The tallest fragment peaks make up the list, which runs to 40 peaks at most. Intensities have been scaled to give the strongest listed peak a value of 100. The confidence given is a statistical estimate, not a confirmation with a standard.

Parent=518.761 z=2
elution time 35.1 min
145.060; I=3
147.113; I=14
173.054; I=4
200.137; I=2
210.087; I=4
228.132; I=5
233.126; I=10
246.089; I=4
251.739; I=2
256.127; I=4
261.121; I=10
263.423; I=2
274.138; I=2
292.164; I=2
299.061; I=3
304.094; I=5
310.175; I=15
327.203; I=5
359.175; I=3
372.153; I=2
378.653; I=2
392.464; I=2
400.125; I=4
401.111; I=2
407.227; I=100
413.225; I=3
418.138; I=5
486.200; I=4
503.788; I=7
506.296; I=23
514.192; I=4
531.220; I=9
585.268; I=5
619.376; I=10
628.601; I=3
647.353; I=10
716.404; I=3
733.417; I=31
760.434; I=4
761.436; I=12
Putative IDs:
#1 DGMNLVPYK [99%]
Chemical formula: C46H73N11O14S
Intensity explained: 79%
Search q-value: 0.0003
Precursor neutral mass: 1035.507 Da
Residues whose order the peaks leave open: D1-G2
Ions assigned: a2 = 145.060, y1 = 147.113, b2 = 173.054, int NL-CO = 200.137, int NL = 228.132, int PY-CO = 233.126, int MN = 246.089, int PY = 261.121, y2-H2O = 292.164, b3 = 304.094, y2 = 310.175, int NLV = 327.203, int MNL = 359.175, b4-H2O = 400.125, b4-NH3 = 401.111, y3 = 407.227, b4 = 418.138, y4 = 506.296, b5-NH3 = 514.192, b5 = 531.220, y5 = 619.376, y6-NH3 = 716.404, y6 = 733.417

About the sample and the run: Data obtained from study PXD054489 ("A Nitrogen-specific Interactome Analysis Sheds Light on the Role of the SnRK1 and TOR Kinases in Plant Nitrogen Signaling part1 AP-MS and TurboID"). The sample analysed here came from Arabidopsis thaliana. Conditions of this sample: strain: PSB-D cell culture; material: cell suspension culture cells. Protein cleavage by trypsin. Note that the instrument was Q Exactive.